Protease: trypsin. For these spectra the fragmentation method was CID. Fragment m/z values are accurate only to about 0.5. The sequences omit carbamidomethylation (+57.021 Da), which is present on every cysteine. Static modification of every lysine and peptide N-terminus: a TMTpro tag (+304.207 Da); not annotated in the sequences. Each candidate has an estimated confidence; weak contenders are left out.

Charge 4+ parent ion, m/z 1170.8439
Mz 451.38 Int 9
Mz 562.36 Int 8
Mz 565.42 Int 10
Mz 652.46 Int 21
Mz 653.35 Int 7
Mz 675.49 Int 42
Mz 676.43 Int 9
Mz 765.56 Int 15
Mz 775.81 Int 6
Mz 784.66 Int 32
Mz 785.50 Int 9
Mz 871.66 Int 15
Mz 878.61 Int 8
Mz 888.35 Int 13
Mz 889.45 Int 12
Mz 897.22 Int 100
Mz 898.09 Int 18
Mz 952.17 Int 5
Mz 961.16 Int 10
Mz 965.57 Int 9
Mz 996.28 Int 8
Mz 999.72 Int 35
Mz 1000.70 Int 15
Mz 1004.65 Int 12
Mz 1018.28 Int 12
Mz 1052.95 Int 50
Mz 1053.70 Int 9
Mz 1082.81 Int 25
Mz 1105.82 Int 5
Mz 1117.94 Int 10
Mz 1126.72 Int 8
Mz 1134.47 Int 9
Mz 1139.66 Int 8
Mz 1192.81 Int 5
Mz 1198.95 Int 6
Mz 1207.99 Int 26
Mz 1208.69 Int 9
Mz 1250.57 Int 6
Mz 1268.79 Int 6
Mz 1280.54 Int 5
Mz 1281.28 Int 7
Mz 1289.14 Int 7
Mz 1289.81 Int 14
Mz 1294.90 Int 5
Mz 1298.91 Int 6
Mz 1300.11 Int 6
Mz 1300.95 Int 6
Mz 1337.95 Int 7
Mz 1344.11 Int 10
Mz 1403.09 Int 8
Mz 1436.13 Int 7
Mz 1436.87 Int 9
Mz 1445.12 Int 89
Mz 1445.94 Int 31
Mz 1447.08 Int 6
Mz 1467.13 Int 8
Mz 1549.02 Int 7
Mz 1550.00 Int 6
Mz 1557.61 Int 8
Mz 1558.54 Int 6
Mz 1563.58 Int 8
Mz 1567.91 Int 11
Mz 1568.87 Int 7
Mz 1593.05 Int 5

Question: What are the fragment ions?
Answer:
- 451.38: y1
- 562.36: b2
- 565.42: y2
- 652.46: y3
- 653.35: y3 isotope
- 675.49: b3
- 676.43: b3 isotope
- 765.56: y4
- 784.66: y11(2+)
- 871.66: b5
- 878.61: y5
- 897.22: y13(2+)
- 961.16: y14(2+)
- 996.28: b15(2+)
- 999.72: b6
- 1000.70: b6 isotope
- 1018.28: y15(2+)
- 1082.81: y16(2+)
- 1134.47: b17(2+)
- 1139.66: y7
- 1207.99: y18(2+)
- 1268.79: y8
- 1289.14: y19(2+)
- 1298.91: b9
- 1300.11: b9 isotope
- 1445.12: b22(2+)
- 1567.91: y11
- 1568.87: y11 isotope

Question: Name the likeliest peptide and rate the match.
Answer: QEIPVQPTTSYSIQNLYSYENQPQPSDECTLLSNK
Estimated confidence: high

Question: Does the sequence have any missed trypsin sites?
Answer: Missed cleavages: none.